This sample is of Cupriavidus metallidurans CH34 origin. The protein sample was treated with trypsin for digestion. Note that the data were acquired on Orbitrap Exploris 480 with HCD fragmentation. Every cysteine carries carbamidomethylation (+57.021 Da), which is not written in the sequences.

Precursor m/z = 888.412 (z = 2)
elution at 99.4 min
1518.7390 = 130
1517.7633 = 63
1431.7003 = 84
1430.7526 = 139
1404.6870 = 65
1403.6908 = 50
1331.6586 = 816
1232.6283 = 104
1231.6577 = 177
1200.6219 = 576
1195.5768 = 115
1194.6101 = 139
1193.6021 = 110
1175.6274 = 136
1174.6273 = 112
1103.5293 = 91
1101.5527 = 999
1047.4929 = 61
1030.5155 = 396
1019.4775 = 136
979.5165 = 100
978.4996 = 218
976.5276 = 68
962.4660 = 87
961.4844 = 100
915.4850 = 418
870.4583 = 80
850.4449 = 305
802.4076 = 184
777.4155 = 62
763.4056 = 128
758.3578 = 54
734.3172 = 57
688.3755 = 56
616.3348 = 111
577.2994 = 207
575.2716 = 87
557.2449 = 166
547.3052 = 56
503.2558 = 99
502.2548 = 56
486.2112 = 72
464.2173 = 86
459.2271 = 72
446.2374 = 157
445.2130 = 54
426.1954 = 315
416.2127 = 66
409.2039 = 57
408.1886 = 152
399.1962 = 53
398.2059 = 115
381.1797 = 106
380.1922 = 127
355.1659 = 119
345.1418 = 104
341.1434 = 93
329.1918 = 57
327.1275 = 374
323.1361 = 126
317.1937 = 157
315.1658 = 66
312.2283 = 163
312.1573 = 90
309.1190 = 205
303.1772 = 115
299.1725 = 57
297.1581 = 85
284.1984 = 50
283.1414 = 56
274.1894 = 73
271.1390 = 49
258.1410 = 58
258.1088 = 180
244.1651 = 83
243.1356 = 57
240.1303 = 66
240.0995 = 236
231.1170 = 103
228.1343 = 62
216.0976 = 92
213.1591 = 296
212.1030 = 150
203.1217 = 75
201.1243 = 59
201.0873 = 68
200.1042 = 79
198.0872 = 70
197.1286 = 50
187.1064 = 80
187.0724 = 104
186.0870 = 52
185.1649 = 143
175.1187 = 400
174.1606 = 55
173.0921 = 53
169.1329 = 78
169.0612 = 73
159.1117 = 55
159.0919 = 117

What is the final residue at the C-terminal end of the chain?
R = arginine.

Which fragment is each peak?
175.1187 -> y1+ +R | 317.1937 -> y3+ +AA | 503.2558 -> y5+ +AD | 616.3348 -> y6+ +L | 763.4056 -> y7+ +F | 850.4449 -> y8+ +S | 978.4996 -> y9+ +Q | 1174.6273 -> y11+ +PV | 1231.6577 -> y12+ +G | 1403.6908 -> y14+ +GD | 1518.7390 -> y15+ +D | 258.1088 -> b2+ +EQ | 961.4844 -> y9-NH3+ | 240.0995 -> b2-H2O+ | 345.1418 -> a3+ | 1175.6274 -> y11+ isotope | 1404.6870 -> y14+ isotope

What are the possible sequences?
EQDGDGPVQSFLADAAR
Est. probability: 99%
Probably mixed in: EGASVMVADLNLEAAER (2+), giving 187.0724 -> b2+ | 446.2374 -> y4+ | 802.4076 -> y7+ | 915.4850 -> y8+ | 1030.5155 -> y9+ | 1101.5527 -> y10+ | 1200.6219 -> y11+ | 1331.6586 -> y12+ | 1517.7633 -> y14+